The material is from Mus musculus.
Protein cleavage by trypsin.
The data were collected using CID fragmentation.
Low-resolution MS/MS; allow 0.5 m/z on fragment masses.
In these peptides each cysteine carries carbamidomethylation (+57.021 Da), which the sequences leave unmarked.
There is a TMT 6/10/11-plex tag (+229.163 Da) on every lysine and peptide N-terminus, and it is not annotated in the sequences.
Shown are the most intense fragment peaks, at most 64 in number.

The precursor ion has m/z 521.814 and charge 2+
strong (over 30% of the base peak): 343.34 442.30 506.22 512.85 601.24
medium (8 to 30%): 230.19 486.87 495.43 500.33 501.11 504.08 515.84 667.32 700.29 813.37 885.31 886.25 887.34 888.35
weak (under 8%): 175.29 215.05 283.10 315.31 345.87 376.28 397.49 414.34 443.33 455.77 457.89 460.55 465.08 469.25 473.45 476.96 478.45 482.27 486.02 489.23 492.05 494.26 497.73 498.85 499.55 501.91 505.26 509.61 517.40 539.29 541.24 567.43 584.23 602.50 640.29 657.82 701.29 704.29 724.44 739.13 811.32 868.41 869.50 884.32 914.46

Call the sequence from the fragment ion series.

The uncharged mass of the precursor at m/z 521.814 (2+) is 1041.613 Da.

y series (read from the C-terminus; start 19.018, water plus a proton):
y? 504.08: +485.06 = possibly K(+229.16) + Q (order not shown)
y? 601.24: +97.16 = P
y? 700.29: +99.05 = V
Spacing between the final y ion and MH+: 342.33 = L/I with the terminal +229.16

b series read N-terminus first; origin at a proton (1.007):
b1 343.34: +342.33 = L/I with the terminal +229.16
b2 442.30: +98.96 = V
b3 539.29: +96.99 = P
b4 667.32: +128.03 = Q
b5 724.44: +57.12 = G
b6 811.32: +86.88 = S
b7 868.41: +57.09 = G
Last b ion to MH+ minus water: 156.20 = R

The match is the peptide LVPQGSGR. Its calculated mass is 1041.613 Da. The steps do not tell L from I, so the letters chosen there are not shown by the ladders.

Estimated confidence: 0.99
Annotated peaks: y5+ (504.08), y6+ (601.24), y7+ (700.29), b1+ (343.34), b2+ (442.30), b3+ (539.29), b4+ (667.32), b5+ (724.44), b6+ (811.32), b7+ (868.41), y2-NH3+ (215.05), y6-NH3+ (584.23), a2+ (414.34), precursor-H2O++ (512.85), b2+ isotope (443.33), y5+ isotope (505.26), y7+ isotope (701.29), b7+ isotope (869.50)